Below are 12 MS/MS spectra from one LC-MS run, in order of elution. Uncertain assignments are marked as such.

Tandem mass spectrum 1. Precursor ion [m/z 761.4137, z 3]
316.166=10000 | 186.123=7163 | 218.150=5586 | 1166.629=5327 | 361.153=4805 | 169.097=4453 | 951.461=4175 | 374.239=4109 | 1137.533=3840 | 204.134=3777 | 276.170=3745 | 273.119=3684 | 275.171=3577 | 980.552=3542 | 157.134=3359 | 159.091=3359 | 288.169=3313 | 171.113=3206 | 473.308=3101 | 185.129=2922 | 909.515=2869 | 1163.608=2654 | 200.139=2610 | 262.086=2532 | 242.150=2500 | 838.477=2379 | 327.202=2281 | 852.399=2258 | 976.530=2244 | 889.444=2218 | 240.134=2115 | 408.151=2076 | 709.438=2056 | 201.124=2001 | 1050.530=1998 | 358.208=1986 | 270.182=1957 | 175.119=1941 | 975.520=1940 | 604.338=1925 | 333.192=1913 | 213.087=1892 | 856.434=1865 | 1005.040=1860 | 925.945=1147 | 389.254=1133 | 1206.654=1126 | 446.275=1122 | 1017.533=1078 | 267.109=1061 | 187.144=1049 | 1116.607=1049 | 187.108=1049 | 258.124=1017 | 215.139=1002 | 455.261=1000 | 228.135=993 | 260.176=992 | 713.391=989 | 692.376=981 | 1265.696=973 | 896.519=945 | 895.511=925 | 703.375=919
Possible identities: no confident match
Measured neutral mass: 2281.219 Da

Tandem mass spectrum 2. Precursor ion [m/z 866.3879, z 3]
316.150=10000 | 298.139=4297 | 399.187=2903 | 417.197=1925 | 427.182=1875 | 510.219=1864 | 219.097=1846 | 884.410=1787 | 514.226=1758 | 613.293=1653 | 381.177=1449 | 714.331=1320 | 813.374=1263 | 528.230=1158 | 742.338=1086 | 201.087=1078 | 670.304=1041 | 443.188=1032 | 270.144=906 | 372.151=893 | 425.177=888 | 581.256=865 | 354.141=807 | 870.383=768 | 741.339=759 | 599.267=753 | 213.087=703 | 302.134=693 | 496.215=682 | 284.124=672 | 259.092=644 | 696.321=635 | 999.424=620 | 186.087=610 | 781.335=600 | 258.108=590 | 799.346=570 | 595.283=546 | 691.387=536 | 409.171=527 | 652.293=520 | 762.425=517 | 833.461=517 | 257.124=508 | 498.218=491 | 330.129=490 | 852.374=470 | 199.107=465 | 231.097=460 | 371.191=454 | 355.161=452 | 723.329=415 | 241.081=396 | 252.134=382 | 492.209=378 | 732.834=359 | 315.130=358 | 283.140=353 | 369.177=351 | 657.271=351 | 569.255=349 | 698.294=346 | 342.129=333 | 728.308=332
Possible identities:
- GGAADAAVEAAPAEETAAAEEPAETPAE selected as M+1 (0.90)
Calculated monoisotopic mass: 2595.1460 Da | Measured neutral mass: 2596.142 Da (M+1 peak)
Peak labels:
219.097 → y2+
316.150 → y3+
417.197 → y4+
714.331 → y7+
186.087 → b3+
257.124 → b4+
372.151 → b5+
443.188 → b6+
514.226 → b7+
613.293 → b8+
742.338 → b9+
813.374 → b10+
884.410 → b11+
201.087 → y2-H2O+
298.139 → y3-H2O+
399.187 → y4-H2O+
528.230 → y5-H2O+
599.267 → y6-H2O+
696.321 → y7-H2O+
354.141 → b5-H2O+
425.177 → b6-H2O+
496.215 → b7-H2O+
595.283 → b8-H2O+
199.107 → internal TP
213.087 → internal ET-H2O
231.097 → internal ET
241.081 → internal EE-H2O
252.134 → internal TPA-H2O
258.108 → internal AAD
259.092 → internal EE
270.144 → internal TPA
284.124 → internal ETA-H2O
302.134 → internal ETA
315.130 → internal GAAD
330.129 → internal AEE
369.177 → internal EAAP
371.191 → internal AAVE
427.182 → internal PAEE

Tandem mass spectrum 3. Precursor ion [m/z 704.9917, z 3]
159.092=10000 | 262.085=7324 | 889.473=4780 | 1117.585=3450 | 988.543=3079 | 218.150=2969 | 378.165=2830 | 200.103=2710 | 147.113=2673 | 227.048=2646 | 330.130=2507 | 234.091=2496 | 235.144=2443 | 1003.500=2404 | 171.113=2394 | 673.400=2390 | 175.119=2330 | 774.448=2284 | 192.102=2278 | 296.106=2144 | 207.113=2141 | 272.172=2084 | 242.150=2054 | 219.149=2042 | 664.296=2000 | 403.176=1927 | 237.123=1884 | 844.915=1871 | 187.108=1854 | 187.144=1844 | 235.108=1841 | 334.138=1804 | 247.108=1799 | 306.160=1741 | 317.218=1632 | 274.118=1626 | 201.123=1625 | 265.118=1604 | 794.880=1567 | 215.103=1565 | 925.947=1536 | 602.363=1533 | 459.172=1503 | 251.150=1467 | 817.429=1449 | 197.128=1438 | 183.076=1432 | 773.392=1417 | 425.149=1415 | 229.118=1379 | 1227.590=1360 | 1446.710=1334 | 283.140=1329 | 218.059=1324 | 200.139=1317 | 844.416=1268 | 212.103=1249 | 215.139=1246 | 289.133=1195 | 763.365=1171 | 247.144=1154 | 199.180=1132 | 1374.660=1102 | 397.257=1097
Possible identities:
- TC(+57.02)YVDVFSHWDFTHVAK selected as M+1 (0.99)
Calculated monoisotopic mass: 2110.9571 Da | Measured neutral mass: 2111.953 Da (M+1 peak)
Peak labels:
147.113 → y1+
218.150 → y2+
317.218 → y3+
1003.500 → y8+
1227.590 → y10+
1374.660 → y11+
794.880 → y13++
844.416 → y14++
925.947 → y15++
262.085 → b2+
425.149 → b3+
200.139 → y2-H2O+
201.123 → y2-NH3+
234.091 → a2+
378.165 → internal YVD
159.092 → imm. W
844.915 → y14++ isotope

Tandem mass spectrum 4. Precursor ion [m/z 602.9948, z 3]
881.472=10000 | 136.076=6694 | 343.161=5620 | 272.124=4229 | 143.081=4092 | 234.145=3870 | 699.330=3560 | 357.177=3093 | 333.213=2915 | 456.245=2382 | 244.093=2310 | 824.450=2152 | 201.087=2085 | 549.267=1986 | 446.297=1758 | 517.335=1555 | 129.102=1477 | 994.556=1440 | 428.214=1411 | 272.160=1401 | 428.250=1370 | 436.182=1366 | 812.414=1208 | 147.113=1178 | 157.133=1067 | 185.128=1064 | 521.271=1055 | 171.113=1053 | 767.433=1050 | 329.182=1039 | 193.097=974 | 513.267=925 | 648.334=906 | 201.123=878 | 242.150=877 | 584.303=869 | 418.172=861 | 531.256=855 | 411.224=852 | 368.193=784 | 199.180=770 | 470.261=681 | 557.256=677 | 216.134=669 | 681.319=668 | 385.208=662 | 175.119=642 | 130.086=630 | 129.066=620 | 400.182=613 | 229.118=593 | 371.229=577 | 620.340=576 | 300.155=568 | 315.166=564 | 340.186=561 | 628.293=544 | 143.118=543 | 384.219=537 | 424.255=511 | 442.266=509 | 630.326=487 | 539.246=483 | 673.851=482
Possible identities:
- AAEAIGADLIGGYSALVSK selected as M+1 (0.99)
Calculated monoisotopic mass: 1804.9571 Da | Measured neutral mass: 1805.963 Da (M+1 peak)
Peak labels:
147.113 → y1+
234.145 → y2+
333.213 → y3+
446.297 → y4+
517.335 → y5+
767.433 → y7+
384.219 → y7++
824.450 → y8+
881.472 → y9+
994.556 → y10+
143.081 → b2+
272.124 → b3+
343.161 → b4+
456.245 → b5+
513.267 → b6+
584.303 → b7+
699.330 → b8+
812.414 → b9+
129.102 → y1-H2O+
130.086 → y1-NH3+
216.134 → y2-H2O+
681.319 → b8-H2O+
315.166 → a4+
428.250 → a5+
129.066 → internal GA
143.118 → internal IG-CO
157.133 → internal AI-CO
171.113 → internal IG
185.128 → internal AI
201.087 → internal AE
201.123 → internal DL-CO
229.118 → internal DL
242.150 → internal AIG
244.093 → internal GAD
272.160 → internal SAL
300.155 → internal ADL
357.177 → internal IGAD
371.229 → internal SALV
385.208 → internal AEAI
136.076 → imm. Y

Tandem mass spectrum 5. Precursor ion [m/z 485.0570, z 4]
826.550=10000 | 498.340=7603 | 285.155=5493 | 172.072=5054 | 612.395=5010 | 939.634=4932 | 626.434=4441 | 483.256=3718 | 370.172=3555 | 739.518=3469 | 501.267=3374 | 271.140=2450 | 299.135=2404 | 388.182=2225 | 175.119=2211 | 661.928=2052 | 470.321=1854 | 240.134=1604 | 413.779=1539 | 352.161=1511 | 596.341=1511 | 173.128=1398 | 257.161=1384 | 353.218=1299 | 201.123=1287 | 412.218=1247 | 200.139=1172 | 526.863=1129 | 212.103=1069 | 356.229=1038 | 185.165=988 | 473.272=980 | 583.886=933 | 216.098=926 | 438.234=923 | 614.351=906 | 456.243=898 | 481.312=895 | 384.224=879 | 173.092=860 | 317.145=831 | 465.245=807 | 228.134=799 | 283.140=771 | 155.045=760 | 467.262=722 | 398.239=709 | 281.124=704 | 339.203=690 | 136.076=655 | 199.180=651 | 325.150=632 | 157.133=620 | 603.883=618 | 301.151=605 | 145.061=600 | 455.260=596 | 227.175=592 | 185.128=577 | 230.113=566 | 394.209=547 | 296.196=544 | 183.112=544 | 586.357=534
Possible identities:
- LSGATALVGNLLSIKPILR selected as M+1 (0.99)
Calculated monoisotopic mass: 1935.1881 Da | Measured neutral mass: 1936.199 Da (M+1 peak)
Peak labels:
175.119 → y1+
498.340 → y4+
626.434 → y5+
739.518 → y6+
826.550 → y7+
413.779 → y7++
939.634 → y8+
470.321 → y8++
526.863 → y9++
583.886 → y10++
612.395 → y11++
661.928 → y12++
201.123 → b2+
501.267 → b6+
614.351 → b7+
481.312 → y4-NH3+
603.883 → y11-NH3++
183.112 → b2-H2O+
240.134 → b3-H2O+
412.218 → b5-H2O+
483.256 → b6-H2O+
596.341 → b7-H2O+
173.128 → a2+
473.272 → a6+
586.357 → a7+
145.061 → internal SG
157.133 → internal AL-CO
172.072 → internal GN
173.092 → internal AT
185.128 → internal AL
199.180 → internal LL-CO
200.139 → internal NL-CO
212.103 → internal GAT-H2O
216.098 → internal SGA
227.175 → internal LL
228.134 → internal NL
230.113 → internal GAT
271.140 → internal VGN
285.155 → internal GNL
301.151 → internal GATA
317.145 → internal SGAT
384.224 → internal LVGN
398.239 → internal GNLL

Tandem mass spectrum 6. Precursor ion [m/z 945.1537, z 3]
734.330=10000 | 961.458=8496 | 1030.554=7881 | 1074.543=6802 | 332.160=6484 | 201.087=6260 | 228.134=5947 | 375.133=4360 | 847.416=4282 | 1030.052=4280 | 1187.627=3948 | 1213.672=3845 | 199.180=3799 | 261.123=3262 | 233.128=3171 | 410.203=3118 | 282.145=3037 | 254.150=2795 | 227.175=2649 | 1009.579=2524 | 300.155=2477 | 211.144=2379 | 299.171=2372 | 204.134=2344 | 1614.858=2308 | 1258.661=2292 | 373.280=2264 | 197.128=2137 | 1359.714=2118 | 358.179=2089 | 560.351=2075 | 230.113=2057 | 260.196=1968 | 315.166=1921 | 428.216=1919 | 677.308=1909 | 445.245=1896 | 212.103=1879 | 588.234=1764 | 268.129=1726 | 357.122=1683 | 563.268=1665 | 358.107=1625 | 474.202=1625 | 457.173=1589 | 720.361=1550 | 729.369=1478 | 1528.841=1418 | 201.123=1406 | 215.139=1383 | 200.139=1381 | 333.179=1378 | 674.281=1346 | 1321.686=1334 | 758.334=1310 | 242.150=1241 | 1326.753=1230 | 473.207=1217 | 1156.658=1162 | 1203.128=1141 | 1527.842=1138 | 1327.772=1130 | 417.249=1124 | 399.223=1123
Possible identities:
- EAVQMDVPYALSNSLGFGGHNASILLK selected as M+2 (0.99)
Calculated monoisotopic mass: 2830.4324 Da | Measured neutral mass: 2832.439 Da (M+2 peak)
Peak labels:
260.196 → y2+
373.280 → y3+
1009.579 → y10+
1213.672 → y12+
1326.753 → y13+
1614.858 → y16+
1030.052 → y20++
201.087 → b2+
300.155 → b3+
428.216 → b4+
674.281 → b6+
282.145 → b3-H2O+
410.203 → b4-H2O+
299.171 → internal AVQ
315.166 → internal LSN
332.160 → internal PYA
375.133 → internal QMD
445.245 → internal PYAL
474.202 → internal VQMD
1030.554 → y20++ isotope

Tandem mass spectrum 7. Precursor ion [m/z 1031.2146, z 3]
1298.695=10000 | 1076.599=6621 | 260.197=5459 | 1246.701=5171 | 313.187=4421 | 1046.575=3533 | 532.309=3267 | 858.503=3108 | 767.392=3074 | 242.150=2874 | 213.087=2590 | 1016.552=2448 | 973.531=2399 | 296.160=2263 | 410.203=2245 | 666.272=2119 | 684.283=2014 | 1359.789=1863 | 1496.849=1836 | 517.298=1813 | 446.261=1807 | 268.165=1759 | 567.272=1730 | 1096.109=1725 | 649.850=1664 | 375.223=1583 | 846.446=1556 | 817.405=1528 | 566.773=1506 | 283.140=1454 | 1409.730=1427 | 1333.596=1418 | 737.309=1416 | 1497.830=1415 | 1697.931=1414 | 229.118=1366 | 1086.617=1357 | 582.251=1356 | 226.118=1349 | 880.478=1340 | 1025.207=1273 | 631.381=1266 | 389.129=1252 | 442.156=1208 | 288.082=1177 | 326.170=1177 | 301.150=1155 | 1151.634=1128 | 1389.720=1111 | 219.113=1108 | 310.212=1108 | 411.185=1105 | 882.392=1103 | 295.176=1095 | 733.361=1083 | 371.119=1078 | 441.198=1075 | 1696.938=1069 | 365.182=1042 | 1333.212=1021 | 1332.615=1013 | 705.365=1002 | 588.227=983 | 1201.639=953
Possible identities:
- QAIDGDTAQVGPQIAEHLGLPVISYAADIK selected as M+1 (0.90)
Calculated monoisotopic mass: 3089.6033 Da | Measured neutral mass: 3090.622 Da (M+1 peak)
Peak labels:
260.197 → y2+
375.223 → y3+
446.261 → y4+
517.298 → y5+
767.392 → y7+
880.478 → y8+
1076.599 → y10+
1246.701 → y12+
1359.789 → y13+
1496.849 → y14+
1696.938 → y16+
1046.575 → y20++
1096.109 → y21++
1389.720 → y27++
313.187 → b3+
1151.634 → y22-NH3++
295.176 → b3-H2O+
296.160 → b3-NH3+
410.203 → b4-H2O+
411.185 → b4-NH3+
582.251 → b6-H2O+
684.283 → b7-NH3+
882.392 → b9-H2O+
1025.207 → prec-NH3+++
226.118 → internal PQ
229.118 → internal ID
242.150 → internal QI
268.165 → internal GLP
283.140 → internal GPQ
288.082 → internal DGD
301.150 → internal TAQ
310.212 → internal LPV
389.129 → internal DGDT
1697.931 → y16+ isotope

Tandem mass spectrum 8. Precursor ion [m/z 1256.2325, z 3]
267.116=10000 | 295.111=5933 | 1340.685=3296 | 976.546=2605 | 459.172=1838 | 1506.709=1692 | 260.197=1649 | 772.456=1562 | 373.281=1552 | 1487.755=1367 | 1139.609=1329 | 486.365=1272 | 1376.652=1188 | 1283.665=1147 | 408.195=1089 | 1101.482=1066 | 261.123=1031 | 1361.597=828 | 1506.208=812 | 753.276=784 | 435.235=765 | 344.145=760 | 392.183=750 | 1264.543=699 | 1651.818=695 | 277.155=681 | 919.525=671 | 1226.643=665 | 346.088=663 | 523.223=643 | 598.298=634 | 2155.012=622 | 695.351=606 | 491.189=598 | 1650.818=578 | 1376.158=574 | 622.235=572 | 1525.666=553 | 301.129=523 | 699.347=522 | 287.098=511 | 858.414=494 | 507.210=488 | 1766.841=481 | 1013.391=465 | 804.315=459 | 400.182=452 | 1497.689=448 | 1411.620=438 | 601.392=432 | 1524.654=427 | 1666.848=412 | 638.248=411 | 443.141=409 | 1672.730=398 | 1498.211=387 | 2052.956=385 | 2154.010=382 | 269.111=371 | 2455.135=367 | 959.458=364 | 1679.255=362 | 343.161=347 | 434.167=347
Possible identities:
- MYLDDDPYPSIHYTGTEDYFGGSYGFGNDIIIK selected as M+3 (0.99)
Calculated monoisotopic mass: 3762.6712 Da | Measured neutral mass: 3765.676 Da (M+3 peak)
Peak labels:
260.197 → y2+
373.281 → y3+
486.365 → y4+
601.392 → y5+
772.456 → y7+
919.525 → y8+
976.546 → y9+
1139.609 → y10+
1226.643 → y11+
1283.665 → y12+
1340.685 → y13+
1487.755 → y14+
1650.818 → y15+
2052.956 → y19+
2154.010 → y20+
1376.158 → y25++
1506.208 → y27++
295.111 → b2+
408.195 → b3+
523.223 → b4+
638.248 → b5+
753.276 → b6+
1013.391 → b8+
1497.689 → y27-NH3++
267.116 → a2+
261.123 → internal PY
277.155 → internal YL
287.098 → internal GND
301.129 → internal HY
343.161 → internal NDI
344.145 → internal LDD
346.088 → internal DDD
392.183 → internal YLD
400.182 → internal GNDI
434.167 → internal FGND
435.235 → internal PSIH
443.141 → internal DDDP
459.172 → internal LDDD
507.210 → internal YLDD
598.298 → internal PSIHY
695.351 → internal PYPSIH
699.347 → internal PSIHYT
1376.652 → y25++ isotope
1506.709 → y27++ isotope
1651.818 → y15+ isotope
2155.012 → y20+ isotope

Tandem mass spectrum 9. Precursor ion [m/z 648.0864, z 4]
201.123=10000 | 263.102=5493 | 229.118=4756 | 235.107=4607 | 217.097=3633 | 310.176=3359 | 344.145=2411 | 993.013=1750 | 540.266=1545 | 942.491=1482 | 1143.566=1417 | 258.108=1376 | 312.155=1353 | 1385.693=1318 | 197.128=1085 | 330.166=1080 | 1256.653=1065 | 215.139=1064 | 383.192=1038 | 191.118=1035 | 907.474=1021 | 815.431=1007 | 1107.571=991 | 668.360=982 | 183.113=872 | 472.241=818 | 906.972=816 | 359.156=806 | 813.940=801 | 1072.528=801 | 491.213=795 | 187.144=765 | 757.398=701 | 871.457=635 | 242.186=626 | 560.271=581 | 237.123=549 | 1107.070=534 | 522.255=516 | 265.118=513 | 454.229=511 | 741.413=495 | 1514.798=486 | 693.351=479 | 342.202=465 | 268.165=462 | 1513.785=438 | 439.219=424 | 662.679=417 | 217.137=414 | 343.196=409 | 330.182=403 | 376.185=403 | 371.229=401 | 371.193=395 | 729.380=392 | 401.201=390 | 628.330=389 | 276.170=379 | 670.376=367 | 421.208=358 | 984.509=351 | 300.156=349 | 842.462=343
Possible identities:
- FDIDLTAADLKELAEQFKTEYK selected as M+1 (0.99)
Calculated monoisotopic mass: 2587.3058 Da | Measured neutral mass: 2588.316 Da (M+1 peak)
Peak labels:
310.176 → y2+
439.219 → y3+
540.266 → y4+
668.360 → y5+
815.431 → y6+
1072.528 → y8+
1143.566 → y9+
1256.653 → y10+
1385.693 → y11+
693.351 → y11++
1513.785 → y12+
757.398 → y12++
813.940 → y13++
871.457 → y14++
906.972 → y15++
942.491 → y16++
993.013 → y17++
1107.070 → y19++
263.102 → b2+
376.185 → b3+
491.213 → b4+
421.208 → y3-H2O+
522.255 → y4-H2O+
984.509 → y17-NH3++
235.107 → a2+
187.144 → internal LT-CO
197.128 → internal LT-H2O
201.123 → internal DI-CO
215.139 → internal LT
229.118 → internal DI
242.186 → internal LK
258.108 → internal EQ
276.170 → internal FK
300.156 → internal ADL
312.155 → internal DLT-H2O
330.166 → internal DLT
342.202 → internal IDL
344.145 → internal DID
359.156 → internal TAAD
371.193 → internal AADL
371.229 → internal LKE
401.201 → internal DLTA
907.474 → y15++ isotope
1107.571 → y19++ isotope
1514.798 → y12+ isotope

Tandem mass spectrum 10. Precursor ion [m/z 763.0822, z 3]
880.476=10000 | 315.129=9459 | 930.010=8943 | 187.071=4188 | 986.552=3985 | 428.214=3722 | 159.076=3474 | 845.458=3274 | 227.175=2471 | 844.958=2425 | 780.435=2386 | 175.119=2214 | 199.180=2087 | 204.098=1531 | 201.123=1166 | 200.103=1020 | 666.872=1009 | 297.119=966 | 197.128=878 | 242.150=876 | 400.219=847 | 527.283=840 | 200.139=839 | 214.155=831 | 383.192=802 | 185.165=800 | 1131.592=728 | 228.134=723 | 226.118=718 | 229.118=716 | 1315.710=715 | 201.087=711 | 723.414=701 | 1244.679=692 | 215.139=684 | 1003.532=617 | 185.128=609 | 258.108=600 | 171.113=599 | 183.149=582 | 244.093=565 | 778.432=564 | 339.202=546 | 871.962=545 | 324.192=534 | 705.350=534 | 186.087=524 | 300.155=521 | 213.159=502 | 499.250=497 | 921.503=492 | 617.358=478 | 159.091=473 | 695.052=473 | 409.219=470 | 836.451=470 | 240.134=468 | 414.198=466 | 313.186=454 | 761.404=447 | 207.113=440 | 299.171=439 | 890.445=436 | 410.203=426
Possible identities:
- DAQLVAENIALQLENRVSFR selected as M+1 (0.99)
Calculated monoisotopic mass: 2285.2128 Da | Measured neutral mass: 2286.225 Da (M+1 peak)
Peak labels:
175.119 → y1+
409.219 → y3+
778.432 → y6+
666.872 → y11++
723.414 → y12++
780.435 → y13++
844.958 → y14++
880.476 → y15++
930.010 → y16++
986.552 → y17++
187.071 → b2+
315.129 → b3+
428.214 → b4+
527.283 → b5+
761.404 → y6-NH3+
890.445 → y7-NH3+
1003.532 → y8-NH3+
1131.592 → y9-NH3+
1244.679 → y10-NH3+
1315.710 → y11-NH3+
836.451 → y14-NH3++
871.962 → y15-NH3++
921.503 → y16-NH3++
297.119 → b3-H2O+
410.203 → b4-H2O+
159.076 → a2+
400.219 → a4+
171.113 → internal VA
185.128 → internal IA
185.165 → internal LV-CO
200.103 → internal AQ
200.139 → internal NI-CO
201.087 → internal AE
213.159 → internal LV
214.155 → internal QL-CO
228.134 → internal NI
242.150 → internal QL
244.093 → internal EN
299.171 → internal NIA
300.155 → internal VAE
313.186 → internal AQL
414.198 → internal VAEN
845.458 → y14++ isotope

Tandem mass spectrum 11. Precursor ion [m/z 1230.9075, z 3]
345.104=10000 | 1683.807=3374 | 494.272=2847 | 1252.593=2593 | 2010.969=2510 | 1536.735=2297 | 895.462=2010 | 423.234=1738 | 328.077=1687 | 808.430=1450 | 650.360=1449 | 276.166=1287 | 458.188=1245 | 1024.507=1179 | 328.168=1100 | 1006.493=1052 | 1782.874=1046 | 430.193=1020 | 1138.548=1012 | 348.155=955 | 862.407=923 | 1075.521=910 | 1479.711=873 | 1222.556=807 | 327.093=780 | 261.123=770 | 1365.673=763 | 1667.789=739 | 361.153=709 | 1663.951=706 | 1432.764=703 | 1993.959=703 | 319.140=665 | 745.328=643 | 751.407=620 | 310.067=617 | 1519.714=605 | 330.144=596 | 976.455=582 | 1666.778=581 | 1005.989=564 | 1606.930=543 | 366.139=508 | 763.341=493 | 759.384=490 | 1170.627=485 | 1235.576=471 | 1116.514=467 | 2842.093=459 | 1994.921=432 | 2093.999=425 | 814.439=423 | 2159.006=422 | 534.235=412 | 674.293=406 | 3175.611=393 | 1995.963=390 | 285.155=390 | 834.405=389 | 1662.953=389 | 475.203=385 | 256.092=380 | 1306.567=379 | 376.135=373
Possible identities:
- DNDIPYSWGTAVNVM(+15.99)PMVFGNLNNESGTGVAFTR selected as M+1 (0.50)
- DNDIPYSWGTAVN(+0.98)VM(+15.99)PMVFGNLNNESGTGVAFTR (0.30)
- DNDIPYSW(+15.99)GTAVNVMPMVFGNLNNESGTGVAFTR selected as M+1 (0.15)
Measured neutral mass: 3689.701 Da (M+1 peak)
Peak labels for the first candidate:
276.166 → y2+
423.234 → y3+
494.272 → y4+
650.360 → y6+
751.407 → y7+
808.430 → y8+
895.462 → y9+
1024.507 → y10+
1138.548 → y11+
1252.593 → y12+
1365.673 → y13+
1479.711 → y14+
1536.735 → y15+
1683.807 → y16+
1782.874 → y17+
2010.969 → y19+
1005.989 → y19++
345.104 → b3+
458.188 → b4+
1006.493 → y10-H2O+
1519.714 → y15-NH3+
1666.778 → y16-NH3+
2093.999 → y20-CH4SO+
327.093 → b3-H2O+
328.077 → b3-NH3+
430.193 → a4+
261.123 → internal PY
285.155 → internal AVN
319.140 → internal FGN
328.168 → internal PMV
330.144 → internal PYS-H2O
348.155 → internal PYS
361.153 → internal NVM(+15.99)
376.135 → internal M(+15.99)PM
475.203 → internal VM(+15.99)PM
534.235 → internal PYSW
1667.789 → y16-NH3+ isotope

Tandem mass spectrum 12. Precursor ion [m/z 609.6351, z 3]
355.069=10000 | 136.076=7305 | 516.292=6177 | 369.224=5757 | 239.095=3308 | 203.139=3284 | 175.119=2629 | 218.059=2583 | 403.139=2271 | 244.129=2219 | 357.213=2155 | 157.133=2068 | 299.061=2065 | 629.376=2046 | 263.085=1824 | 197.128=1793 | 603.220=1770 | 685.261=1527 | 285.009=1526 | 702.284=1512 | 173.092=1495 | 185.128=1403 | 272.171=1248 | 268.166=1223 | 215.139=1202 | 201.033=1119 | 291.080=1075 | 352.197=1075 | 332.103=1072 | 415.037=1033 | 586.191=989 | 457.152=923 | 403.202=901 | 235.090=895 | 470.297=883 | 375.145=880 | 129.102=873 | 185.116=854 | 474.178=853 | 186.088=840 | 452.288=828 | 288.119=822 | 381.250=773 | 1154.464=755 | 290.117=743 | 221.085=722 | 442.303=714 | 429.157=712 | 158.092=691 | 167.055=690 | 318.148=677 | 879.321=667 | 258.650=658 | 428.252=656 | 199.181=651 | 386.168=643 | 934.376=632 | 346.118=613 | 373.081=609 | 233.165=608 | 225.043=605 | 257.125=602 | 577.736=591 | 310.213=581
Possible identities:
- GC(+57.02)NAAEVYSMAIITAALA selected as M+1 (0.90)
Calculated monoisotopic mass: 1824.8750 Da | Measured neutral mass: 1825.883 Da (M+1 peak)
Peak labels:
203.139 → y2+
218.059 → b2+
332.103 → b3+
403.139 → b4+
474.178 → b5+
603.220 → b6+
702.284 → b7+
1154.464 → b11+
185.128 → y2-H2O+
428.252 → y5-H2O+
457.152 → b5-NH3+
586.191 → b6-NH3+
685.261 → b7-NH3+
934.376 → b9-H2O+
375.145 → a4+
244.129 → internal TAA
257.125 → internal NAA
290.117 → internal SMA
346.118 → internal C(+57.02)NA
357.213 → internal ITAA
386.168 → internal NAAE
403.202 → internal SMAI
136.076 → imm. Y

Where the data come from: Organism: Roseburia intestinalis L1-82. The study asks how the gut Firmicute Roseburia intestinalis degrades dietary β-mannans. Cultures grown on YCFA with glucose or acetylated galactoglucomannan (AcGGM) as sole carbon source were compared by label-free proteomics of gel-fractionated proteins. Recorded for this sample: strain: L1-82; genome: PRJNA30005; medium: YCFA with 0.5% glucose; time: mid-exponential phase. Enzyme: trypsin. Instrument: Q Exactive; fragmentation: HCD.